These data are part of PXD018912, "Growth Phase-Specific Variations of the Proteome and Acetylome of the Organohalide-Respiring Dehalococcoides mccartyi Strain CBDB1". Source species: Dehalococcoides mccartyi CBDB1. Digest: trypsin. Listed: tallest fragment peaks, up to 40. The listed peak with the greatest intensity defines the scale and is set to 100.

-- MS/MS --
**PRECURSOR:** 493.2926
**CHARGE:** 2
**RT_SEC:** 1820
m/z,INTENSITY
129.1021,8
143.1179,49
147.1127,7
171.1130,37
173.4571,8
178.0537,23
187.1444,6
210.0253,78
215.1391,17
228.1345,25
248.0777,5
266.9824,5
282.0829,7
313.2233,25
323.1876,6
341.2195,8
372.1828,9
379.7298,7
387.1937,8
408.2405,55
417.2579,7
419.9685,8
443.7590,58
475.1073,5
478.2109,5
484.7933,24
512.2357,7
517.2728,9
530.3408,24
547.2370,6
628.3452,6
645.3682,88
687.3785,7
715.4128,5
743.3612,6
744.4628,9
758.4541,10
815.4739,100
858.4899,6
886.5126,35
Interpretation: VAGIDINRK, probability 99%
Share of listed intensity explained: 68% | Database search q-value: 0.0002 | Species: Dehalococcoides mccartyi
Peak assignments: 129.1021 is y1-H2O, 143.1179 is a2, 147.1127 is y1, 171.1130 is b2, 228.1345 is b3, 313.2233 is a4, 323.1876 is y5++, 341.2195 is b4, 379.7298 is y6++, 408.2405 is y7++, 417.2579 is y3, 443.7590 is y8++, 530.3408 is y4, 628.3452 is y5-NH3, 645.3682 is y5, 758.4541 is y6, 815.4739 is y7, 886.5126 is y8